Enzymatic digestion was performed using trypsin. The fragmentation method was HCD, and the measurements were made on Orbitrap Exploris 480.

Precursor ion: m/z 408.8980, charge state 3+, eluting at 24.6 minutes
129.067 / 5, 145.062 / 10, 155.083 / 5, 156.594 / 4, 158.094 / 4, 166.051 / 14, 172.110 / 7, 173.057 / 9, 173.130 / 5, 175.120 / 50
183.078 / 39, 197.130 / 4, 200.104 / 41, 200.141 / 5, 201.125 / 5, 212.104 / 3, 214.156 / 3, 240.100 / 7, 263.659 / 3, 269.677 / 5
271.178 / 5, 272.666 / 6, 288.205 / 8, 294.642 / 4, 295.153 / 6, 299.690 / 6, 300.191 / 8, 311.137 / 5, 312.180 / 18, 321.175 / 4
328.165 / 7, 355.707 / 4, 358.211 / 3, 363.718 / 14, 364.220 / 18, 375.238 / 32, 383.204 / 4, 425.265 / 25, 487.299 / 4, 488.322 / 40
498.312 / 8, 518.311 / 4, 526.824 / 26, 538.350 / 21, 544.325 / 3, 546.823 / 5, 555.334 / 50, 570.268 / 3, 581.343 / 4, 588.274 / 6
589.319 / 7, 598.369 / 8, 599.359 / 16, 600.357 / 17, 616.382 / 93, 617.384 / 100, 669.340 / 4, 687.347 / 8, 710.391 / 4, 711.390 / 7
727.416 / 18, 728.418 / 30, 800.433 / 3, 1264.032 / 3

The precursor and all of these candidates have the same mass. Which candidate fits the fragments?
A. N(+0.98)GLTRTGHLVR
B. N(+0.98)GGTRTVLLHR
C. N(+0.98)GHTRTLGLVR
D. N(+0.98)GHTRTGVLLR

N(+0.98)GGTRTVLLHR, listed as B.

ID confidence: very high
Peak assignments:
* 175.120 = y1+
* 555.334 = y10++
* 526.824 = y9++
* 425.265 = y3+
* 538.350 = y4+
* 312.180 = y2+
* 145.062 = a2+
* 173.057 = b2+
* 687.347 = b7+
* 498.312 = y8++
* 295.153 = y2-NH3+
* 588.274 = b6+
* 546.823 = y10-NH3++
* 269.677 = y4++
* 158.094 = y1-NH3+
* 518.311 = y9-NH3++
* 669.340 = b7-H2O+
* 294.642 = b6++
* 156.594 = y2++
* 570.268 = b6-H2O+
* 800.433 = b8+